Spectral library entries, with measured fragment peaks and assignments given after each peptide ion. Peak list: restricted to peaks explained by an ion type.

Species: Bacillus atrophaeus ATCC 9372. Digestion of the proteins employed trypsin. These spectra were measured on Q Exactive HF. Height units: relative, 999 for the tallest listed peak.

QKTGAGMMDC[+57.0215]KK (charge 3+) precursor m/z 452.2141
[
[104.053, 744] "imm. M"
[129.066, 66] "int. GA"
[129.102, 999] "y1-H2O"
[130.087, 95] "y1-NH3"
[133.043, 79] "imm. C(cam)"
[147.113, 109] "y1"
[159.076, 150] "int. TG"
[218.123, 118] "y3++"
[239.151, 202] "b2-H2O"
[240.134, 189] "b2-NH3"
[275.208, 108] "y2"
[276.065, 113] "int. DC[+57.0215]"
[287.133, 64] "int. TGAG"
[289.132, 228] "int. C[+57.0215]K"
[341.157, 110] "y5++"
[398.201, 69] "b4-NH3"
[406.676, 90] "y6++"
[407.106, 163] "int. MDC[+57.0215]"
[435.241, 462] "y3"
[446.212, 139] "prec-H2O+++"
[499.218, 106] "y9++"
[525.276, 193] "b6-H2O"
[526.266, 140] "b6-NH3"
[549.741, 128] "y10++"
[550.263, 610] "y4"
[656.317, 210] "b7-H2O"
[657.304, 75] "b7-NH3"
[681.305, 710] "y5"
[812.342, 75] "y6"
[869.361, 206] "y7"
]
Conf.: 99%

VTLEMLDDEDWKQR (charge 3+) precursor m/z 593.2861
[
[173.128, 648] "a2"
[175.118, 265] "y1"
[183.112, 277] "b2-H2O"
[187.144, 468] "int. TL-CO"
[201.123, 557] "b2"
[215.139, 633] "int. TL"
[243.133, 587] "int. LE"
[296.197, 219] "b3-H2O"
[303.176, 284] "y2"
[344.181, 203] "int. TLE"
[374.175, 169] "int. LEM"
[431.271, 252] "y3"
[546.244, 319] "y8++"
[602.784, 487] "y9++"
[617.351, 563] "y4"
[668.303, 740] "y10++"
[723.818, 360] "y11-H2O++"
[732.378, 320] "y5"
[732.824, 340] "y11++"
[789.368, 324] "y12++"
[861.419, 255] "y6"
[976.446, 462] "y7"
[1091.474, 999] "y8"
[1204.558, 471] "y9"
[1335.605, 216] "y10"
]
Conf.: 99%